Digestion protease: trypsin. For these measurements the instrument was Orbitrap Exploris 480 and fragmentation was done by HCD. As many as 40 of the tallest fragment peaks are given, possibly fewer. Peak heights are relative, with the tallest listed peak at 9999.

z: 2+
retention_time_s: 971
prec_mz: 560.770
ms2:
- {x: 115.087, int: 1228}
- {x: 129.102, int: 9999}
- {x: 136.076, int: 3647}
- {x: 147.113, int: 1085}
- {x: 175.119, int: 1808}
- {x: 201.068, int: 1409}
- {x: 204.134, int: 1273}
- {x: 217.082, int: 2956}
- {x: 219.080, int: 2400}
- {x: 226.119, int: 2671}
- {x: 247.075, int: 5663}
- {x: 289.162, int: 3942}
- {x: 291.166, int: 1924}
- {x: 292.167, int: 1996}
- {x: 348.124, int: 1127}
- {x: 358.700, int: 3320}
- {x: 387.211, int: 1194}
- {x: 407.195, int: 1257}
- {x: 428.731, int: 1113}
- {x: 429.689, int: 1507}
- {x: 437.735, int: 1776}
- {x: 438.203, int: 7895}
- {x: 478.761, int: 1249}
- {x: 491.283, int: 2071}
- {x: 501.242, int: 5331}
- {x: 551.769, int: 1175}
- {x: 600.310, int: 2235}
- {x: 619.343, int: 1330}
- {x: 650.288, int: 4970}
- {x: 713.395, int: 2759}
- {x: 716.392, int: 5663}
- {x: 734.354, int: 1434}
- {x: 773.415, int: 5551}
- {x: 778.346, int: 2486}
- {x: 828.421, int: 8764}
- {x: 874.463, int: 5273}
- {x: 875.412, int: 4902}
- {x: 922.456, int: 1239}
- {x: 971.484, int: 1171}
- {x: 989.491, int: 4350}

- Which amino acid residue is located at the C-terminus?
  The residue is lysine (K).

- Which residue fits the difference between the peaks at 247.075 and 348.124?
  Taking the difference yields 101.049, in agreement with threonine (T), residue mass 101.048.

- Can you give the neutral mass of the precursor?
  It is 1119.525 Da, since (m/z − 1.00728) × 2 gives that value.

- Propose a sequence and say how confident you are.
  MDTGPQSLSGK (confidence 0.99)

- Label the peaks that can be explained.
  * 129.10 = y1-H2O
* 147.11 = y1
* 204.13 = y2
* 219.08 = a2
* 247.08 = b2
* 291.17 = y3
* 348.12 = b3
* 358.70 = y7^2+
* 387.21 = y8^2+
* 428.73 = y9-H2O^2+
* 437.74 = y9^2+
* 491.28 = y5
* 551.77 = precursor-H2O^2+
* 619.34 = y6
* 716.39 = y7
* 773.42 = y8
* 874.46 = y9
* 971.48 = y10-H2O
* 989.49 = y10
Looks chimeric with: YKDLVPDNR, 2+, precursor 560.30. Ions: y1 175.12, y2 289.16, b2 292.17, b3 407.20, y4 501.24, y5 600.31, y6 713.40, y7 828.42